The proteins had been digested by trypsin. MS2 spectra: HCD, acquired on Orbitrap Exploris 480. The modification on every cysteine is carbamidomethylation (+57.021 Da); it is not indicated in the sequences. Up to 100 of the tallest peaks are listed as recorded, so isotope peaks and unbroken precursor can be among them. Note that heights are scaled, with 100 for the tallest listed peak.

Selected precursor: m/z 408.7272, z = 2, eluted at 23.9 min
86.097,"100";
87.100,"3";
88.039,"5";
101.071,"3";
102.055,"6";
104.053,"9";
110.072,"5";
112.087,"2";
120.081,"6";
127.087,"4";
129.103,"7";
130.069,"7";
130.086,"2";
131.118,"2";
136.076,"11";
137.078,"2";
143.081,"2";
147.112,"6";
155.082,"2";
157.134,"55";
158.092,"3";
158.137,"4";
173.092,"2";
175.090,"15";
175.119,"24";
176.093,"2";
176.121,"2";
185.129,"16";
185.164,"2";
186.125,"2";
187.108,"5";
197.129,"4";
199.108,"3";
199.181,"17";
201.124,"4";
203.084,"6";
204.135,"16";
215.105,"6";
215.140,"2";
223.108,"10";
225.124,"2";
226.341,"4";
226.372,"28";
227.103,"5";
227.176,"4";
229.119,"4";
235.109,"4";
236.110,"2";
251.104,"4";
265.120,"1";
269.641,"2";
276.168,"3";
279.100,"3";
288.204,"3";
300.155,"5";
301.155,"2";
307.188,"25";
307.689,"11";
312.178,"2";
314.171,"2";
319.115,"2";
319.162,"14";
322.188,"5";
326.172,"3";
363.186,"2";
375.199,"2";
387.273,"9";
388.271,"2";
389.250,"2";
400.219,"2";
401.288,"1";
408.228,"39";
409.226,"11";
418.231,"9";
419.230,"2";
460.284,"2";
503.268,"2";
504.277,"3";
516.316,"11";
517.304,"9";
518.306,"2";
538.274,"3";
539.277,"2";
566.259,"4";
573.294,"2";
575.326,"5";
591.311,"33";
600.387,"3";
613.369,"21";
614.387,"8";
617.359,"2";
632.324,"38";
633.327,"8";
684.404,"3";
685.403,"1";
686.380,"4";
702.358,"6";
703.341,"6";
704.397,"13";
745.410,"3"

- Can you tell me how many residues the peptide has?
  A total of 8 residues.

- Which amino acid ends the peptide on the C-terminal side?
  Lysine, written K.

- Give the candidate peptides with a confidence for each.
  ALDVVDGK (0.99)

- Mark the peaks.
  {"86.10": "Imm-L/I", "157.13": "a2", "632.32": "y6", "204.14": "y2", "185.13": "b2", "319.16": "y3", "517.30": "y5", "418.23": "y4", "633.33": "y6+i", "129.10": "y1-H2O", "147.11": "y1", "88.04": "Imm-D", "187.11": "y2-NH3", "300.16": "b3", "158.14": "a2+i", "745.41": "y7", "87.10": "Imm-L/I+i", "130.09": "y1-NH3", "419.23": "y4+i", "518.31": "y5+i", "400.22": "prec-NH3(2+)", "314.17": "DVV internal", "186.13": "y2-H2O"}

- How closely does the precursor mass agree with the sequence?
  The m/z should be 408.7267 in theory, so the error is +1.2 ppm.

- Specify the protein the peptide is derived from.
  Beta/gamma crystallin domain-containing protein 1 (CRYBG1, Q9Y4K1), residues 59 to 66.